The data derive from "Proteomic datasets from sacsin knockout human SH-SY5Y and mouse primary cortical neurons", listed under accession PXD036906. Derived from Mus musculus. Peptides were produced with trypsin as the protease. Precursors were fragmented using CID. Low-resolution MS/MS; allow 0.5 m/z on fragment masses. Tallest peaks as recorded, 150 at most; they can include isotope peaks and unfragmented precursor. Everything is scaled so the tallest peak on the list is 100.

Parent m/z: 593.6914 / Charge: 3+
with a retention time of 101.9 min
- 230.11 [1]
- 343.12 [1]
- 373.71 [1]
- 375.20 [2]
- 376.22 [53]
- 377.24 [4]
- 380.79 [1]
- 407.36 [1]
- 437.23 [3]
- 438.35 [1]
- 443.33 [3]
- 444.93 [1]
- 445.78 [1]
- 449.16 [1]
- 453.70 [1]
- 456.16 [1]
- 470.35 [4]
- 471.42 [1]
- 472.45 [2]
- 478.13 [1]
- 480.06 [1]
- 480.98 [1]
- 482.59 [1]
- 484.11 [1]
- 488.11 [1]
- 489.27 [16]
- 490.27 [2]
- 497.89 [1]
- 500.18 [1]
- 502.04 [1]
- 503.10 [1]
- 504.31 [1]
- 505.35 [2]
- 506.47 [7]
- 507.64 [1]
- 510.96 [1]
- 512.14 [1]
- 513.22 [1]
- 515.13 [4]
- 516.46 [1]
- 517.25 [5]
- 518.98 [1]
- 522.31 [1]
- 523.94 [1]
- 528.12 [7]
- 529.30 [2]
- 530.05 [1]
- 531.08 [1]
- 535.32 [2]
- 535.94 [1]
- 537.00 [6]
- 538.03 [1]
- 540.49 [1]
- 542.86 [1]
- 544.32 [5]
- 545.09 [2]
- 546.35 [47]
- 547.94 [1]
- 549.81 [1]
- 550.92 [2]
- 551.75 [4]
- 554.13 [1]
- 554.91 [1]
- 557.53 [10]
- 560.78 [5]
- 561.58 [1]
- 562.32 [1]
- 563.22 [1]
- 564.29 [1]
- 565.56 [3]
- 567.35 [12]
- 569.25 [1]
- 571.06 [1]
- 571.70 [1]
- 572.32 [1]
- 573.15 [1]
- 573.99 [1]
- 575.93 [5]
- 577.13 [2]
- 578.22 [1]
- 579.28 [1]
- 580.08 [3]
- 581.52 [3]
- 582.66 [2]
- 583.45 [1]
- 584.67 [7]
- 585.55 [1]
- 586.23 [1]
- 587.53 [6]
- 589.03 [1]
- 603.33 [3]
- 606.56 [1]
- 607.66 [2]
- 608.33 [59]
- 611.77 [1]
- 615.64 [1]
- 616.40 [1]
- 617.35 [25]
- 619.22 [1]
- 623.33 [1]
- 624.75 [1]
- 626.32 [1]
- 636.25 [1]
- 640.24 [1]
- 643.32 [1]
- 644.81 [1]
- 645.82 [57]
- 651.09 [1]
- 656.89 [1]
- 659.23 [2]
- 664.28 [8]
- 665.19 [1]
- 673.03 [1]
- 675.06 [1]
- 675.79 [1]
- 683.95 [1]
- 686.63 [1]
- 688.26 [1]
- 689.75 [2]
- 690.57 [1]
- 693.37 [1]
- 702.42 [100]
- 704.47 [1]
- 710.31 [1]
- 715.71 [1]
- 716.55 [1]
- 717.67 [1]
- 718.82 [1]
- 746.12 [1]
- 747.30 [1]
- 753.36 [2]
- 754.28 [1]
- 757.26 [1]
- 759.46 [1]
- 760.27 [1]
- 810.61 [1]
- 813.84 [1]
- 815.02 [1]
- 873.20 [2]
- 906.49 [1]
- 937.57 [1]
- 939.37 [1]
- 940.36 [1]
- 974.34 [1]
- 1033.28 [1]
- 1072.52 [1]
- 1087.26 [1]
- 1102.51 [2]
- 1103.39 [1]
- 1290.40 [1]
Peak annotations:
* 376.22 = y(1)
* 377.24 = y(1)+i
* 437.23 = b(6)^2
* 489.27 = y(2)
* 490.27 = y(2)+i
* 517.25 = b(7)^2
* 546.35 = y(3)
* 551.75 = b(8)-H2O^2
* 560.78 = b(8)^2
* 608.33 = b(9)-H2O^2
* 617.35 = b(9)^2
* 645.82 = b(10)^2
* 659.23 = y(4)
* 702.42 = b(11)^2
* 1102.51 = b(8)-H2O
* 1103.39 = b(8)-H2O+i
Best match: [TMT6plex]-AAQLFLC[Carbamidomethyl]SLGLK[TMT6plex]
Confidence: high
Modified residues: a TMT 6/10/11-plex tag on the N-terminus, carbamidomethylation on C7 and a TMT 6/10/11-plex tag on K12; Chemical formula: C76[13C]8H141N17[15N]2O20S; Calculated monoisotopic mass: 1778.0530 Da; Mass error: -0.4 ppm; Precursor neutral mass: 1778.052 Da